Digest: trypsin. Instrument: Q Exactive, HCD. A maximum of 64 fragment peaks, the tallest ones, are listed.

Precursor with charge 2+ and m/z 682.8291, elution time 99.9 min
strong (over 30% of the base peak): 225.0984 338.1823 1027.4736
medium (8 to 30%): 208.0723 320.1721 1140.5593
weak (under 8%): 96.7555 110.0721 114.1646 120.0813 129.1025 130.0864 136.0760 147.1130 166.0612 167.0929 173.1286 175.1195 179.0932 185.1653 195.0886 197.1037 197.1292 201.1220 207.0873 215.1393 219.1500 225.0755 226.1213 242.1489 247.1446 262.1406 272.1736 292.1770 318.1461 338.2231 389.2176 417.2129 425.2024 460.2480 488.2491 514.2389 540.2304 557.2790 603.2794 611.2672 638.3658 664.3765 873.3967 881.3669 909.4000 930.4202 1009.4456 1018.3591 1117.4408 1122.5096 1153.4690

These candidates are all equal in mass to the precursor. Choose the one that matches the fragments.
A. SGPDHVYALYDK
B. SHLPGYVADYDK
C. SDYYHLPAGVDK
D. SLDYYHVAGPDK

SHLPGYVADYDK, choice B. For the b and y ions, the match counts are 3 for A, 12 for B, 2 for C and 3 for D.

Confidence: firm
Matched peaks: 147.1130 -> y(1), 262.1406 -> y(2), 425.2024 -> y(3), 540.2304 -> y(4), 611.2672 -> y(5), 873.3967 -> y(7), 930.4202 -> y(8), 1027.4736 -> y(9), 514.2389 -> y(9)++, 1140.5593 -> y(10), 225.0984 -> b(2), 338.1823 -> b(3), 129.1025 -> y(1)-H2O, 130.0864 -> y(1)-NH3, 207.0873 -> b(2)-H2O, 320.1721 -> b(3)-H2O, 197.1037 -> a(2), 318.1461 -> internal-PGY, 417.2129 -> internal-PGYV, 488.2491 -> internal-PGYVA, 603.2794 -> internal-PGYVAD, 110.0721 -> H immonium, 136.0760 -> Y immonium